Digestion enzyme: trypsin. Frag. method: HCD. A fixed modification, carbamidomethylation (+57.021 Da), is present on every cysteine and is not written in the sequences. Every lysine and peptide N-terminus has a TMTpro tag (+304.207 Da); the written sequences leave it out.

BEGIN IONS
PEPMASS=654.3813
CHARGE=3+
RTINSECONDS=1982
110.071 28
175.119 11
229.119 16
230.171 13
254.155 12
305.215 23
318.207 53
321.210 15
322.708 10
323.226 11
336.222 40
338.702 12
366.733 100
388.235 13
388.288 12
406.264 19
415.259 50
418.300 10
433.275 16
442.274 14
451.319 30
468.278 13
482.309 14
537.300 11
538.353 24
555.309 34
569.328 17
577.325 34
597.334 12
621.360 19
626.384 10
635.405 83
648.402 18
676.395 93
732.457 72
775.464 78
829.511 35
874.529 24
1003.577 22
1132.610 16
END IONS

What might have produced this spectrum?
QSGVVVEEPPPSK
Confidence in the match: 99%

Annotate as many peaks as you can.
{"y4^2+": 366.733, "b4": 676.395, "y3": 635.405, "b5": 775.464, "y4": 732.457, "y3^2+": 318.207, "y5^2+": 415.259, "y5": 829.511, "b3": 577.325, "y1": 451.319, "b6": 874.529, "y2": 538.353, "intact tag": 305.215, "b7": 1003.577, "a4": 648.402, "b8": 1132.610, "b1": 433.275, "internal VE": 229.119}

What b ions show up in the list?
b1, b3, b4, b5, b6, b7 and b8.

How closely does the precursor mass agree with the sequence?
The calculated m/z equals 654.3782; accordingly, the error equals +4.8 ppm.

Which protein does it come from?
Cyclin-dependent kinase 12 (CDK12, Q9NYV4), residues 1052 to 1064.